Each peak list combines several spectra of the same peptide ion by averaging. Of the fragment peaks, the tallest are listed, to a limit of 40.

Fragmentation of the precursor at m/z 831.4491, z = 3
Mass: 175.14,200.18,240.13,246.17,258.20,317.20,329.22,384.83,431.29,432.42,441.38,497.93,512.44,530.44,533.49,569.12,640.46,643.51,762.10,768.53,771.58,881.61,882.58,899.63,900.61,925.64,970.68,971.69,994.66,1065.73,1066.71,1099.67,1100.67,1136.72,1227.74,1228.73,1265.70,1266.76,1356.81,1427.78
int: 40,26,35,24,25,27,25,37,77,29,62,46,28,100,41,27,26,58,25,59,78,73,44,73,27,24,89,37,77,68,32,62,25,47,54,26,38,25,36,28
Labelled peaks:
175.14: y1 +R
246.17: y2 +A
317.20: y3 +A
431.29: y4 +N
530.44: y5 +V
643.51: y6 +I
771.58: y7 +Q
899.63: y8 +Q
970.68: y9 +A
1099.67: y10 +E
1227.74: y11 +Q
1356.81: y12 +E
1427.78: y13 +A
200.18: b4^2
512.44: b5 +I
640.46: b6 +Q
768.53: b7 +Q
384.83: b7^2
881.61: b8 +L
441.38: b8^2
994.66: b9 +L
497.93: b9^2
1065.73: b10 +A
533.49: b10^2
1136.72: b11 +A
569.12: b11^2
1265.70: b12 +E
762.10: b14^2 +QE
925.64: b17^2 +AQQ
432.42: y4 iso1
882.58: b8 iso1
900.61: y8 iso1
971.69: y9 iso1
1066.71: b10 iso1
1100.67: y10 iso1
1228.73: y11 iso1
1266.76: b12 iso1
Proposed sequence: RQGGIQQLLAAEQEAQQIVNAAR
P(correct): 99%
Modifications: none; Explained intensity: 95%; Bond coverage: 19 of 22

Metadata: The sample material stems from Zea mays. Fragmented by HCD. The fragment scans are low resolution (about ±0.5 m/z).